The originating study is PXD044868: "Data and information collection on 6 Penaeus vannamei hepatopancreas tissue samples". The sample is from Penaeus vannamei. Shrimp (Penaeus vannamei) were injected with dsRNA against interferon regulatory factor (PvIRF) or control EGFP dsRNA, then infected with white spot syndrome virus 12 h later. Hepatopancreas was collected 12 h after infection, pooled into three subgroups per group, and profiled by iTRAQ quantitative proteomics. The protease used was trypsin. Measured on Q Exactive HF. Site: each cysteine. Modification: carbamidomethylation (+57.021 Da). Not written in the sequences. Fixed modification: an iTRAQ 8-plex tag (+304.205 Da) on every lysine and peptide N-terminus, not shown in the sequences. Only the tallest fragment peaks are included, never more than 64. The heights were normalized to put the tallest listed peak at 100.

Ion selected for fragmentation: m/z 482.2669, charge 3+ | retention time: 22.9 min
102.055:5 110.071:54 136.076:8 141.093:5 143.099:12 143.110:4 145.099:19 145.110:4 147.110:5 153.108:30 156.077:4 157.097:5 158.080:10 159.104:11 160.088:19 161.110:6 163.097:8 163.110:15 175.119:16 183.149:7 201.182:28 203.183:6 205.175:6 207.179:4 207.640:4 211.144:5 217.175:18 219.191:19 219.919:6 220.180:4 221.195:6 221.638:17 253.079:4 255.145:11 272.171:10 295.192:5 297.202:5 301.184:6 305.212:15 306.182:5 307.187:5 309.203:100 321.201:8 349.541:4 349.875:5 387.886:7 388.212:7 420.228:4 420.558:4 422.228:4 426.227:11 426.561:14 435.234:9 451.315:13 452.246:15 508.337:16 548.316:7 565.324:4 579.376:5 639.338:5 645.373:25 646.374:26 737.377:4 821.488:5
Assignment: M(ox)LGDEAGK, probability 0.90
Calculated monoisotopic mass: 1443.7853 Da
Backbone bonds with an ion: 6 of 7
Source protein: Protein disulfide isomerase 1 (C7M84_020928, A0A3R7QZU0)
Residues: 252-259
Protein's organism: Penaeus vannamei
Observed mass: 1443.779 Da
Order not shown by the fragments: G3-D4
Identified fragments: E immonium 102.055 | intact tag 305.212 | y(1) 451.315 | b(1) 452.246 | y(2) 508.337 | b(2) 565.324 | y(3) 579.376 | b(4) 737.377